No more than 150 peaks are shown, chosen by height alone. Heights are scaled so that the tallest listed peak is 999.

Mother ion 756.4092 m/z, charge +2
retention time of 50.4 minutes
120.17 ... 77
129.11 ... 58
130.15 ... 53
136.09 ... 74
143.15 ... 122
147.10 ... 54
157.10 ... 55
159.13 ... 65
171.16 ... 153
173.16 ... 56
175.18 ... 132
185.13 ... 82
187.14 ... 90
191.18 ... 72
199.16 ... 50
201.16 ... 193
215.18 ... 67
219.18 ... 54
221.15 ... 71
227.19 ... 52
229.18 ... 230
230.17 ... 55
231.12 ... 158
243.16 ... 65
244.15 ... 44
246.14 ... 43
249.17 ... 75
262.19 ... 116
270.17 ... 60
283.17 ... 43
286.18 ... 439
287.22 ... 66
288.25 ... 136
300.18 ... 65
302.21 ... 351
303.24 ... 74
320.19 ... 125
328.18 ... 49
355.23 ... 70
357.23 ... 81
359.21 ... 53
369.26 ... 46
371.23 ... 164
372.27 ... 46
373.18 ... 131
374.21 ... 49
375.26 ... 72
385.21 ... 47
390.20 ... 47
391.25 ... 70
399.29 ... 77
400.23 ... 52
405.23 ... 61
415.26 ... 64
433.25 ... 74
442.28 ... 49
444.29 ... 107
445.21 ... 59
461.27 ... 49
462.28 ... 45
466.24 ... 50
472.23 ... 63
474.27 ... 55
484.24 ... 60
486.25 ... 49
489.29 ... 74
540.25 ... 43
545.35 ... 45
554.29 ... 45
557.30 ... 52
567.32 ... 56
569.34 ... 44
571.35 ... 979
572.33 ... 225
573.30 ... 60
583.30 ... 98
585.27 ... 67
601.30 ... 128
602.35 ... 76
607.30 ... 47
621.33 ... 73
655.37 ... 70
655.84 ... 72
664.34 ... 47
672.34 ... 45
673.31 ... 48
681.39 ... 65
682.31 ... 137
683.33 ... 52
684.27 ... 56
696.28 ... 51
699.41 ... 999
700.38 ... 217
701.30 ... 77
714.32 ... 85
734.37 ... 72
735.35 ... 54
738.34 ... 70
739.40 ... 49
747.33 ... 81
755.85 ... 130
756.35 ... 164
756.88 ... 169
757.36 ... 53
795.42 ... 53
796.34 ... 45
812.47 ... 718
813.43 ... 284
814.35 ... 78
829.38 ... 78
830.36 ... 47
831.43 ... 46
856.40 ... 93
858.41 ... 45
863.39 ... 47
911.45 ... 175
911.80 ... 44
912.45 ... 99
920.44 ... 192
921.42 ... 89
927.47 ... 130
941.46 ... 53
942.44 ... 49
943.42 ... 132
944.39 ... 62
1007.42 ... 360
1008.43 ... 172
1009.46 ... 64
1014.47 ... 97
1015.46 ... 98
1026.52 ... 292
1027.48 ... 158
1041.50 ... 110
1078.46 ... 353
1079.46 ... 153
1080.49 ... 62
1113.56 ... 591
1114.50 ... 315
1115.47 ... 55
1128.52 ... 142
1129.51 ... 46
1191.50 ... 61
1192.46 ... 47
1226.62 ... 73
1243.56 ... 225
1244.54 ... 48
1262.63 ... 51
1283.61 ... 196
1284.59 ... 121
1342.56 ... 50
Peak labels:
ion	m/z
y1-H2O	157.10
y1	175.18
a2	201.16
b2	229.18
y2-H2O	270.17
b3	286.18
y2	288.25
a4	371.23
y4	474.27
b5	486.25
y5-NH3	554.29
y5	571.35
y5 iso1	572.33
b6-H2O	583.30
b6	601.30
y6-H2O	681.39
b7-H2O	682.31
b7-H2O iso1	683.33
y6	699.41
b7	700.38
b7 iso1	701.30
parent-H2O++	747.33
y7	812.47
y8	911.45
b9	941.46
y9	1026.52
y9 iso1	1027.48
b11-NH3	1078.46
b11-NH3 iso1	1079.46
y10	1113.56
y10 iso1	1114.50
y11	1226.62
y12	1283.61
y12 iso1	1284.59
Possible sequences: {"VEGLSDVLQPGEIR": "secure, 99%"}
Modified residues: none; Molecular formula: C65H110N18O23; Monoisotopic mass: 1510.7991 Da; Mass error: +3.1 ppm; Explained intensity: 46%; Bond coverage: 11 of 13; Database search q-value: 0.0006; Stretches of unproven order: V1-E2, G11-E12

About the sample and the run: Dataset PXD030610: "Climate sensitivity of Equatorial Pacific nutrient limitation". Sample conditions: organism: marine plankton community; material: filtered near-surface seawater particles. Digested with trypsin. What were the spectra measured on? Orbitrap Fusion. Fragment m/z values are accurate only to about 0.5.